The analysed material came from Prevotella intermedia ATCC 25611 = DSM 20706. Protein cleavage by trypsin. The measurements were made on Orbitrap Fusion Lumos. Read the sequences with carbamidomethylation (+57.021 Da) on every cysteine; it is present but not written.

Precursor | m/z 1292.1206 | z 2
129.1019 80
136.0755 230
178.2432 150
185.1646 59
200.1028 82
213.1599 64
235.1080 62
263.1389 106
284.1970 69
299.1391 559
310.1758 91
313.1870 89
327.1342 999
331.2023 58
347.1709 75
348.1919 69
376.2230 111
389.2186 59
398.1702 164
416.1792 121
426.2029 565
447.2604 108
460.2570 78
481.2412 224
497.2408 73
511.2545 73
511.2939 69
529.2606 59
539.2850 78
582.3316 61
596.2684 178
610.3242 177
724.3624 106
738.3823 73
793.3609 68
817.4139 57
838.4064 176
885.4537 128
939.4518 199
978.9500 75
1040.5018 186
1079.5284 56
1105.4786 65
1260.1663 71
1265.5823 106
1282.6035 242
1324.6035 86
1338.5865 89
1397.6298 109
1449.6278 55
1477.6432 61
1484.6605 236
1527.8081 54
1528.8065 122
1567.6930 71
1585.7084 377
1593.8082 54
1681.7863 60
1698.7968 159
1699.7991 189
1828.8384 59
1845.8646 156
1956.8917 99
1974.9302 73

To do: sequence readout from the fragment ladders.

The precursor sits at m/z 1292.1206 with charge 2+, so the neutral mass is 2582.227 Da.

Start at 19.018 (water plus a proton) and follow the y series from the C-terminus:
y2 310.1758: +291.1580 = tentatively K + Y, order unknown
y4 481.2412: +171.0654 = tentatively G + N, order unknown
y5 596.2684: +115.0272 = D
y6 724.3624: +128.0940 = K
y7 838.4064: +114.0440 = N
y8 939.4518: +101.0454 = T
y9 1040.5018: +101.0500 = T
y11 1282.6035: +242.1017 = tentatively N + Q, order unknown
y12 1397.6298: +115.0263 = D
y13 1484.6605: +87.0307 = S
y14 1585.7084: +101.0479 = T
y15 1698.7968: +113.0884 = L/I
y16 1845.8646: +147.0678 = F
Interval from the last y ion to the full peptide (MH+): 737.37 = a gap of unknown composition

b series, reading in from the N-terminus, initial value a proton (1.007):
b2 327.1342: +326.1269 = tentatively Y + Y
b3 426.2029: +99.0687 = V
b4 539.2850: +113.0821 = L/I
b5 610.3242: +71.0392 = A
b6 738.3823: +128.0581 = Q
b7 885.4537: +147.0714 = F

These singly charged ions give only part of the sequence: <gap 326.1269>VLAQFLTSD<gap 242.1017>TTNKD<gap 171.0654><gap 291.1580>. Any L could be I.

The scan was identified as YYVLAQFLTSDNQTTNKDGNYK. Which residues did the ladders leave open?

326.1269: YY, 326.127 by calculation
242.1017: NQ, 242.102 by calculation
171.0654: GN, 171.064 by calculation
291.1580: YK, 291.158 by calculation
Total: 2582.229 Da calculated, 2582.227 Da from the precursor.

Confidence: 99%
Peak labels:
129.1019,y1-H2O
136.0755,immonium Y
185.1646,internal VL-CO
200.1028,internal AQ
213.1599,internal VL
263.1389,internal YV
284.1970,internal VLA
299.1391,a2
310.1758,y2
313.1870,internal LAQ
327.1342,b2
347.1709,internal AQF
376.2230,internal YVL
389.2186,internal QFL
426.2029,b3
447.2604,internal YVLA
460.2570,internal LAQF
481.2412,y4
511.2939,a4
539.2850,b4
582.3316,a5
596.2684,y5
610.3242,b5
724.3624,y6
738.3823,b6
793.3609,y14 2+
838.4064,y7
885.4537,b7
939.4518,y8
978.9500,y17-NH3 2+
1040.5018,y9
1079.5284,y19 2+
1265.5823,y11-NH3
1282.6035,y11
1397.6298,y12
1484.6605,y13
1567.6930,y14-H2O
1585.7084,y14
1698.7968,y15
1699.7991,y15 iso1
1828.8384,y16-NH3
1845.8646,y16
1956.8917,y17-NH3